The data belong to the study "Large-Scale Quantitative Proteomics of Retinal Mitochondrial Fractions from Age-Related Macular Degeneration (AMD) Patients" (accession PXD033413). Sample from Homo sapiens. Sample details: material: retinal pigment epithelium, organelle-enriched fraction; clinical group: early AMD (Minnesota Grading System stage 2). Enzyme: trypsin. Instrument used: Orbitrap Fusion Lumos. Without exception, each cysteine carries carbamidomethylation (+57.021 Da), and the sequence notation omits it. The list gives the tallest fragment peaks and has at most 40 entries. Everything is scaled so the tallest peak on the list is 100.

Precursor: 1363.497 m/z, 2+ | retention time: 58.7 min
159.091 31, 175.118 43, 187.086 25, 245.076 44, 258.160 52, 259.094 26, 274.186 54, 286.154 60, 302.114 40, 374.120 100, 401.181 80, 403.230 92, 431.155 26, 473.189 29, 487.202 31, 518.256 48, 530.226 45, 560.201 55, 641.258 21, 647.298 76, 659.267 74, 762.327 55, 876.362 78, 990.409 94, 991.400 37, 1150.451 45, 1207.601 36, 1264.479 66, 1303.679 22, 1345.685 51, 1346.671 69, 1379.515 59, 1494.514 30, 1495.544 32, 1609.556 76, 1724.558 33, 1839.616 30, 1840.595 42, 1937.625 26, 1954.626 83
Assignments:
* 374.120 = internal DEE
* 990.409 = y8
* 403.230 = y3
* 1954.626 = y16
* 401.181 = b3
* 876.362 = y7
* 1609.556 = y13
* 647.298 = y5
* 659.267 = b5
* 1264.479 = y10
* 286.154 = b2
* 1379.515 = y11
* 560.201 = internal WDEE
* 762.327 = y6
* 274.186 = y2
* 258.160 = a2
* 518.256 = y4
* 530.226 = b4
* 1150.451 = y9
* 245.076 = internal DE
* 175.118 = y1
* 302.114 = internal WD
* 487.202 = internal DEEI
* 159.091 = W immonium
* 1839.616 = y15
* 1494.514 = y12
* 473.189 = internal EIDD
* 259.094 = internal EE
* 431.155 = internal WDE
* 1937.625 = y16-NH3
* 641.258 = b5-H2O
Possible sequences:
1) VWDEEIDDDDDDNCNNDEDEVR [confident]
Modified residues: only the fixed ones | Formula: C106H152N30O53S | Theoretical neutral mass: 2724.9842 Da | Backbone bonds with an ion: 19 of 21 | Neutral mass: 2724.979 Da | Order not fixed by the main ion series: V1-W2